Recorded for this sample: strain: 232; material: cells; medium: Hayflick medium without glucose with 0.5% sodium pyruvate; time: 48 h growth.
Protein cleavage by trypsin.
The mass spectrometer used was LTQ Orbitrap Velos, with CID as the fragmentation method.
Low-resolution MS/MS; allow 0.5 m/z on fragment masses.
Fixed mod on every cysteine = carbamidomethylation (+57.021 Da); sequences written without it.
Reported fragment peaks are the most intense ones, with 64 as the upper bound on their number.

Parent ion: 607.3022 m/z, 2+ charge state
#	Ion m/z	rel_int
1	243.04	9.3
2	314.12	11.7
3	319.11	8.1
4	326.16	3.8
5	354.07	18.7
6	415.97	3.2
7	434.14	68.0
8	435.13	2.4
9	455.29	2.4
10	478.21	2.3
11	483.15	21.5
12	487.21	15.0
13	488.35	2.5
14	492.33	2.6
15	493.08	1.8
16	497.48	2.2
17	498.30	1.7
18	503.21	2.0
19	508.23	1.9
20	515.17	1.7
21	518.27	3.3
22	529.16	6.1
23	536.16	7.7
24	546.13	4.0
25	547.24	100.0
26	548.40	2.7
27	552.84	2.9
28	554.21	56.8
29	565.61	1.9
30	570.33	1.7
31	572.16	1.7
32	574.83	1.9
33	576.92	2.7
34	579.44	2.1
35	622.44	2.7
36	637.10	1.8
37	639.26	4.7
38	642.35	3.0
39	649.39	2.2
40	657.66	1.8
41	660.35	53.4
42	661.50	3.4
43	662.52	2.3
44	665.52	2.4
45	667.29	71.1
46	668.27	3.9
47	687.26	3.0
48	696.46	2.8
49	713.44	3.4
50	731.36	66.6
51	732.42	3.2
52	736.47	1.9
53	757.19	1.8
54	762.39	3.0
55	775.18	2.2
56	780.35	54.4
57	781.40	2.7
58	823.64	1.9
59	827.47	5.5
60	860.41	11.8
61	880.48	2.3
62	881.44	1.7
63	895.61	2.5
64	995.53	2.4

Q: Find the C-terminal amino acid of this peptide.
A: Lysine (K).

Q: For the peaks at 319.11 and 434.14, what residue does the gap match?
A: They sit 115.03 apart, and that matches aspartate (D) (residue mass 115.03).

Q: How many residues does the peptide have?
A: Number of residues: 11.

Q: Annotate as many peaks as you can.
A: 319.11 = y3 +GDK | 434.14 = y4 +D | 547.24 = y5 +I | 660.35 = y6 +L | 731.36 = y7 +A | 860.41 = y8 +E | 487.21 = y9^2 +L | 354.07 = b3 +[Gln->pyro-Glu]-QEL | 483.15 = b4 +E | 554.21 = b5 +A | 667.29 = b6 +L | 780.35 = b7 +I | 529.16 = y5-18 | 642.35 = y6-18 | 713.44 = y7-18 | 536.16 = b5-18 | 762.39 = b7-18 | 326.16 = a3 | 639.26 = a6 | 435.13 = y4 13C | 548.40 = y5 13C | 661.50 = y6 13C | 668.27 = b6 13C | 732.42 = y7 13C | 781.40 = b7 13C

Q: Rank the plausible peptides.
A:
1) [Gln->pyro-Glu]-QELEALIDGDK: near certain, 99%

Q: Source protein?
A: P146 adhesin like-protein, p97 paralog (p146, Q5ZZM3, Mesomycoplasma hyopneumoniae), residues 654 to 664.

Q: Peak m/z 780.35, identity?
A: m/z 780.35 = b7; the first 7 residues (QELEALI), charge 1+.